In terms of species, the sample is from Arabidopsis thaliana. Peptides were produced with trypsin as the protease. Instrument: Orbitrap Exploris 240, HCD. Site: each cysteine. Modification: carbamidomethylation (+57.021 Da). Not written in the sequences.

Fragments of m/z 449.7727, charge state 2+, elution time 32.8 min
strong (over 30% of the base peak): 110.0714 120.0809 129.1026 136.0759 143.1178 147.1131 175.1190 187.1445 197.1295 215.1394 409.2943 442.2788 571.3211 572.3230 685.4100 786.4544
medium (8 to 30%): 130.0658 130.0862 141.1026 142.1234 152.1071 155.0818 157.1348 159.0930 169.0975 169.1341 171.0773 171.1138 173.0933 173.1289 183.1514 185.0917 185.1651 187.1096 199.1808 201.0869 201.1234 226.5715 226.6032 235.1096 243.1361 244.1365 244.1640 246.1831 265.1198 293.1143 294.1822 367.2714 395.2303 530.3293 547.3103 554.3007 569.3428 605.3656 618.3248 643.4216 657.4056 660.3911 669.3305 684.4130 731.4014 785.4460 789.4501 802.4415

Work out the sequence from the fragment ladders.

The precursor ion at m/z 449.7727 carries charge 2+, so its neutral mass is 897.531 Da.

y ions read from the C-terminal end; the starting point is water plus a proton (19.018):
y1 175.1190: +156.1012 = R
y 442.2788: +267.1598 = residues left unassigned
y 571.3211: +129.0423 = E
y 684.4130: +113.0919 = L/I
y 785.4460: +101.0330 = T
Going from the last y ion to the whole peptide (MH+): 113.09 = L/I

So far the sequence reads LTLE[267.1598 Da]R, with masses in place of the unread parts. Mass does not tell L from I, so L stands for either.

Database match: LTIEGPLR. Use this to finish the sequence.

267.1598 Da is GPL, whose residues add up to 267.158.
Peptide mass: 897.528 Da (calculated).

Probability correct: 0.99
Fragment matches: a2 at 187.1445, b2 at 215.1394, y1 at 175.1190, y4 at 442.2788, y5 at 571.3211, b2-H2O at 197.1295, y6 at 684.4130, y7 at 785.4460, y5-NH3 at 554.3007